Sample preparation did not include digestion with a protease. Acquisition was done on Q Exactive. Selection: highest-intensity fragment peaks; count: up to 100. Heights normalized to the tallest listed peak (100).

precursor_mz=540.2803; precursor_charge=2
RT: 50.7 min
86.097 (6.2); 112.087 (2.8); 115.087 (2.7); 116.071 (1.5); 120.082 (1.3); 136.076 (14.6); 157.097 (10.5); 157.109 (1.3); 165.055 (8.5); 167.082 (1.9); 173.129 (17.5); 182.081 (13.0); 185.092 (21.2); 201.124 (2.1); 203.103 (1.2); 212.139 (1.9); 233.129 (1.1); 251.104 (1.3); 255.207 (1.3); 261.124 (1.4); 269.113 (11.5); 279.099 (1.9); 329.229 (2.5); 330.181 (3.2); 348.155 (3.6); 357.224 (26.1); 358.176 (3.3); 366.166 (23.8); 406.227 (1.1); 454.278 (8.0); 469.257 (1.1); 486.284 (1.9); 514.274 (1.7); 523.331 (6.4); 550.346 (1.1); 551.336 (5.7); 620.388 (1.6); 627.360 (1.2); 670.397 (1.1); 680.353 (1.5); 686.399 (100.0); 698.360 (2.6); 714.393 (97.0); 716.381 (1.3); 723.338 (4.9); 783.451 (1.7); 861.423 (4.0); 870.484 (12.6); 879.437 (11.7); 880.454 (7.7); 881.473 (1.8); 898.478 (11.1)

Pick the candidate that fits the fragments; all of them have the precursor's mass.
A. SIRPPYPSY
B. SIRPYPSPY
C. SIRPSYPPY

Best fit: A

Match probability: 99%
Fragment annotation:
86.10,imm L/I
112.09,imm R-NH3
136.08,imm Y
157.10,internal-PS-CO
167.08,internal-PS-H2O
173.13,a2
182.08,y1
185.09,internal-PS
201.12,b2
233.13,internal-PY-CO
251.10,y2-H2O
261.12,internal-PY
269.11,y2
329.23,a3
348.16,y3-H2O
357.22,b3
358.18,internal-PPY
366.17,y3
406.23,b7++
454.28,b4
514.27,internal-RPPY
551.34,b5
686.40,a6
714.39,b6
723.34,y6
861.42,y7-H2O
870.48,a8
879.44,y7
898.48,b8